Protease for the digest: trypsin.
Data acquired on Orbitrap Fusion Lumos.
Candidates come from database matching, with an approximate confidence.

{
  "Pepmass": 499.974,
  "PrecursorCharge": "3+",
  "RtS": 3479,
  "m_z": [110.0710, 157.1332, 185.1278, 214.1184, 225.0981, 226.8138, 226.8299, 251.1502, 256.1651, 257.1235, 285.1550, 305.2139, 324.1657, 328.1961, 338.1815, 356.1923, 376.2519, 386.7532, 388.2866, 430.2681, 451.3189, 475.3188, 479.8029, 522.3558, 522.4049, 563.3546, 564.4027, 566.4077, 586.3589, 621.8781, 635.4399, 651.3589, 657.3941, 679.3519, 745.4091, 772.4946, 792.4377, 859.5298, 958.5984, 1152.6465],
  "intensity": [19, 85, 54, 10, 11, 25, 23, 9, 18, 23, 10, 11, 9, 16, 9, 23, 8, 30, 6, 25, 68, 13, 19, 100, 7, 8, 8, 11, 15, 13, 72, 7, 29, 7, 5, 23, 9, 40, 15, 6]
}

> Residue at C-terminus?
Lysine, written K.

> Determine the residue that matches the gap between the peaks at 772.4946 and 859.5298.
Here the gap is 87.0352, a match for serine (S) with its residue mass of 87.0320.

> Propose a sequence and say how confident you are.
ALAANVVSHLAK[TMTpro] [confident, 99%]

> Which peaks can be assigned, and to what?
110.0710 (immonium H); 157.1332 (a2); 185.1278 (b2); 214.1184 (int. NV); 225.0981 (int. SH); 251.1502 (int. HL); 256.1651 (b3); 257.1235 (int. AAN); 285.1550 (int. ANV); 305.2139 (intact tag); 324.1657 (int. VSH); 338.1815 (int. SHL); 356.1923 (int. AANV); 386.7532 (y4 2+); 430.2681 (y5 2+); 451.3189 (y1); 479.8029 (y6 2+); 522.3558 (y2); 586.3589 (y8 2+); 621.8781 (y9 2+); 635.4399 (y3); 657.3941 (y10 2+); 772.4946 (y4); 859.5298 (y5); 958.5984 (y6)

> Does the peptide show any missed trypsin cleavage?
It has none.